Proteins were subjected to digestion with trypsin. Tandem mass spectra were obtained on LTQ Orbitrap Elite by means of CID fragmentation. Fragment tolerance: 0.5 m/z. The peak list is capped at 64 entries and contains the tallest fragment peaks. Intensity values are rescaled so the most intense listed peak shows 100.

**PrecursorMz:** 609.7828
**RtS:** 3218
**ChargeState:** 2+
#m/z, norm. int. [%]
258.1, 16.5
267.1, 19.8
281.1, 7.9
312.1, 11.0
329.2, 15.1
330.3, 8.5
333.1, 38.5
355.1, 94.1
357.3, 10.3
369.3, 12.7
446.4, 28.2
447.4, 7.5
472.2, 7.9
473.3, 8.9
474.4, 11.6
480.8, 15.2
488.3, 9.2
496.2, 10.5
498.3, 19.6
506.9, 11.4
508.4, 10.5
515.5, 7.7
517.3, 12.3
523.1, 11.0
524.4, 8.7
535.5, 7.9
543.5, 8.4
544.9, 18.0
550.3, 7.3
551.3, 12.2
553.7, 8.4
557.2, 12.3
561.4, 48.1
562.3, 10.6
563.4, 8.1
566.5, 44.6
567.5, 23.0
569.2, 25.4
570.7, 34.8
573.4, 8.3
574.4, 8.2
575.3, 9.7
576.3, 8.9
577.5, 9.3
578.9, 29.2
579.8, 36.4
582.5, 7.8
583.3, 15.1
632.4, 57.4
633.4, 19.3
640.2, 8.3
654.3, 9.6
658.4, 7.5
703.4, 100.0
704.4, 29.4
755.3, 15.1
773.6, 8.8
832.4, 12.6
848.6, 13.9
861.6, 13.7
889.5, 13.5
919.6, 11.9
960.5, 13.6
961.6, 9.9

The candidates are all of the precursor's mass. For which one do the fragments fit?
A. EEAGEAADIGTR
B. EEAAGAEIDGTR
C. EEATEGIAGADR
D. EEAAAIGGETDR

EEAGEAADIGTR, choice A.

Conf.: 99%
Assigned peaks: {"333.1": "y3", "446.4": "y4", "447.4": "y4 iso1", "480.8": "y10++", "488.3": "a5", "561.4": "y5", "562.3": "y5 iso1", "569.2": "b6-H2O", "632.4": "y6", "633.4": "y6 iso1", "640.2": "b7-H2O", "658.4": "b7", "703.4": "y7", "704.4": "y7 iso1", "755.3": "b8-H2O", "832.4": "y8", "889.5": "y9", "960.5": "y10", "961.6": "y10 iso1"}